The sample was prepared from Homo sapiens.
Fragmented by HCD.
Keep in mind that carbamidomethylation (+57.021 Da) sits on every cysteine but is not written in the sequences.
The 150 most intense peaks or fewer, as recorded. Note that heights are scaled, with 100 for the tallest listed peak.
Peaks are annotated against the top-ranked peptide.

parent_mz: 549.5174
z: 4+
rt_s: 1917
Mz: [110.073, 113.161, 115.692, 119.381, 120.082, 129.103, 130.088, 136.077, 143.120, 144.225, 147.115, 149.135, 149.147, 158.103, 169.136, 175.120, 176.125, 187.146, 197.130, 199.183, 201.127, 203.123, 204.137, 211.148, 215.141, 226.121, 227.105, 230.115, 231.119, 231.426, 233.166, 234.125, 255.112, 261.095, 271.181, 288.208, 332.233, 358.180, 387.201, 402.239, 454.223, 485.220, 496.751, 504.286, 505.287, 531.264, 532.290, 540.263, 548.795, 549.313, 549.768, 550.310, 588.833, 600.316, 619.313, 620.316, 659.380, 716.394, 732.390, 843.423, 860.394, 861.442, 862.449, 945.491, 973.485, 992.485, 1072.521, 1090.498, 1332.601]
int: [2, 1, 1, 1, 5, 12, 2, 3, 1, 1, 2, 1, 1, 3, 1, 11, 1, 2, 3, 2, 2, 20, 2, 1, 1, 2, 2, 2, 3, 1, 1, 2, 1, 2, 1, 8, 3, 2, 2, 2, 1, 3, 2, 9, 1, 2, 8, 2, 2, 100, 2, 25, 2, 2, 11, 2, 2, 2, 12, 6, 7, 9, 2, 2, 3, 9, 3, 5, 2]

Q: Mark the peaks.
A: y1 = 147.115, y2 = 204.137, y3 = 332.233, y5 = 504.286, y6 = 619.313, y8 = 861.442, y9 = 992.485, y9^2+ = 496.751, b2 = 231.119, b10 = 1090.498, y1-H2O = 129.103, y1-NH3 = 130.088, y8-H2O = 843.423, a2 = 203.123, int TL-CO = 187.146, int TL-H2O = 197.130, int TL = 215.141, int ME = 261.095, y5 isotope = 505.287, y6 isotope = 620.316, y8 isotope = 862.449

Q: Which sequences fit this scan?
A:
1. MVVERDDGSTLMEIDGDKGK	0.99

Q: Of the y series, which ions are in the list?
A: y1, y2, y3, y5, y6, y8 and y9.

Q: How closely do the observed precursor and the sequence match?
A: Theoretical m/z 549.5134; mass error +7.2 ppm.